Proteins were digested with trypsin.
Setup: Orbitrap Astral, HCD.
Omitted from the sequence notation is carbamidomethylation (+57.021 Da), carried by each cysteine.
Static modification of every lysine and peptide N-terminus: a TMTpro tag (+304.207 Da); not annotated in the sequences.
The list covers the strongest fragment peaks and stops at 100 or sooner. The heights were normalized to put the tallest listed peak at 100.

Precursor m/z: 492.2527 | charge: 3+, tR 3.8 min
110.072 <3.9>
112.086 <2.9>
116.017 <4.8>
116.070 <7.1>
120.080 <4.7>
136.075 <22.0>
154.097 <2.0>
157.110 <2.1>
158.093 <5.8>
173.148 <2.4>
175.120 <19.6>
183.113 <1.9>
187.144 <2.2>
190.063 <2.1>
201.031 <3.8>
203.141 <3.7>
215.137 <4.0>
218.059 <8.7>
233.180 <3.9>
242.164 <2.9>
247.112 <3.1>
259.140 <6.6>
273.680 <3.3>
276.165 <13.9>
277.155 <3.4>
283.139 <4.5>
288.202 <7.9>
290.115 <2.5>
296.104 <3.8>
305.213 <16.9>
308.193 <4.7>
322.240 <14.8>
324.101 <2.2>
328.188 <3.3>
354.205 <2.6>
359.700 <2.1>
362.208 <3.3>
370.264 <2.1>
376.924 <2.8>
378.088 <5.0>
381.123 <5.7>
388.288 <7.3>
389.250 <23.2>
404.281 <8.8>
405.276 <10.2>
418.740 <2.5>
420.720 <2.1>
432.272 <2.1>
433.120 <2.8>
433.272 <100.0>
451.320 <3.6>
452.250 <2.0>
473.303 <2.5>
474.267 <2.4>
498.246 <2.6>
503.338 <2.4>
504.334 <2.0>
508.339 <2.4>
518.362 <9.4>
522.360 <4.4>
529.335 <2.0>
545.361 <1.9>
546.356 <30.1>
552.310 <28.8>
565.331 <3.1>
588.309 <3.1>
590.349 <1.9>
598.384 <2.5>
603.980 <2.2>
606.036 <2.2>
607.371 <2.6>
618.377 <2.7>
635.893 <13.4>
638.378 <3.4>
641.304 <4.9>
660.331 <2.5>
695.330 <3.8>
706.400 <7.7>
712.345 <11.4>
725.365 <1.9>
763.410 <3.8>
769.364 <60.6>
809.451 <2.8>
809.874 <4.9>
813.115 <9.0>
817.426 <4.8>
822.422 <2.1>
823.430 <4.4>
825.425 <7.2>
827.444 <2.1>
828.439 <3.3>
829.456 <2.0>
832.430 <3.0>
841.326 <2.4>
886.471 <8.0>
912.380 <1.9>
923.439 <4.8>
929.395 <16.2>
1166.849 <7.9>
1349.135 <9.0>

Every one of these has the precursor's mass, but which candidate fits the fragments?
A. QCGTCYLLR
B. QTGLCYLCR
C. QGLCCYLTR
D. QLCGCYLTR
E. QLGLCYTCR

D (QLCGCYLTR). Series b and y, matched ions: 4 for A, 2 for B, 8 for C, 11 for D and 4 for E.

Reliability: high, 99%
Identified fragments: imm. R-NH3 at 112.086, imm. Y at 136.075, y1-H2O at 157.110, y1-NH3 at 158.093, y1 at 175.120, int(LT-CO) at 187.144, int(CG-CO) at 190.063, int(LT) at 215.137, int(CG) at 218.059, y2-NH3 at 259.140, y2 at 276.165, int(YL) at 277.155, int(CY-CO) at 296.104, tag ion at 305.213, int(CY) at 324.101, int(CGC) at 378.088, int(GCY) at 381.123, y3 at 389.250, a1 at 405.276, b1 at 433.272, a2 at 518.362, b2-NH3 at 529.335, b2 at 546.356, y4 at 552.310, y5 at 712.345, b4 at 763.410, y6 at 769.364, y7-NH3 at 912.380, b5 at 923.439, y7 at 929.395